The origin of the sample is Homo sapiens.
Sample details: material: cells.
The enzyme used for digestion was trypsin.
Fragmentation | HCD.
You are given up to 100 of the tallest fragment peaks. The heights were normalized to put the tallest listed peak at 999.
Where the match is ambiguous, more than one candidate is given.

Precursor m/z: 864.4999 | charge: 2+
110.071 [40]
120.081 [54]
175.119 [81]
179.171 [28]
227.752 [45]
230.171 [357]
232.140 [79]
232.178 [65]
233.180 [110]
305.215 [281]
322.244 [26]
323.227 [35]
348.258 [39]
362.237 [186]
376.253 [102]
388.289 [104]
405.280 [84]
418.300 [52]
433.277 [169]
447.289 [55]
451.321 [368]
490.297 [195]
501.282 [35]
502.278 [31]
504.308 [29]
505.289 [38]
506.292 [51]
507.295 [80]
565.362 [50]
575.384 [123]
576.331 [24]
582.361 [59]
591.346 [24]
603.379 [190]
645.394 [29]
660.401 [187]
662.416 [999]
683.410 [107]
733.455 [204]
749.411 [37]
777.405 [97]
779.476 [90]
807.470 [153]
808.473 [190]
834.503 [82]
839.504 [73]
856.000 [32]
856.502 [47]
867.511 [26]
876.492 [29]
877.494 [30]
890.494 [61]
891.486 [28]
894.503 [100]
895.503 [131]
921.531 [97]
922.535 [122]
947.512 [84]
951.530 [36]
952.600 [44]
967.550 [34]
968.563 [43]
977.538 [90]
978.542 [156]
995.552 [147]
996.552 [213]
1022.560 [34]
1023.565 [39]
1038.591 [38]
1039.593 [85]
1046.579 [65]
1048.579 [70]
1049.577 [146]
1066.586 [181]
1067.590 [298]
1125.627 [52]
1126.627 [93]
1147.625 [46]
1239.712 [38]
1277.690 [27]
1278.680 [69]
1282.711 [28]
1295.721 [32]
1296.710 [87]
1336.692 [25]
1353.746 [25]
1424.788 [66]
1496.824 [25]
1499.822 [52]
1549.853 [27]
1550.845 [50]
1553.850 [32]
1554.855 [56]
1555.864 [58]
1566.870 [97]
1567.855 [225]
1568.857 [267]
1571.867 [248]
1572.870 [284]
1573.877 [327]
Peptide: [+304.2071]-GAGLGFSTAPNK[+304.2071] (confidence 99%)
Formula: C65[13C]14H128N16[15N]4O22 | Precursor error: -0.6 ppm | Explained intensity: 42% | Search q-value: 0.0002 | From protein: Lysine-rich nucleolar protein 1 (KNOP1, Q1ED39) | Protein positions: 431-442 | Protein's organism: Homo sapiens | Residues the ladder does not order: none
Labelled peaks: 120.081: imm F | 305.215: whole tag | 362.237: b1 | 405.280: a2 | 433.277: b2 | 451.321: y1 | 490.297: b3 | 565.362: y2 | 575.384: a4 | 603.379: b4 | 645.394: y3-NH3 | 660.401: b5 | 662.416: y3 | 733.455: y4 | 779.476: a6 | 807.470: b6 | 834.503: y5 | 876.492: b7-H2O | 877.494: b7-H2O isotope | 894.503: b7 | 921.531: y6 | 967.550: a8 | 977.538: b8-H2O | 995.552: b8 | 1038.591: a9 | 1048.579: b9-H2O | 1066.586: b9 | 1125.627: y8 | 1277.690: b11 | 1295.721: y10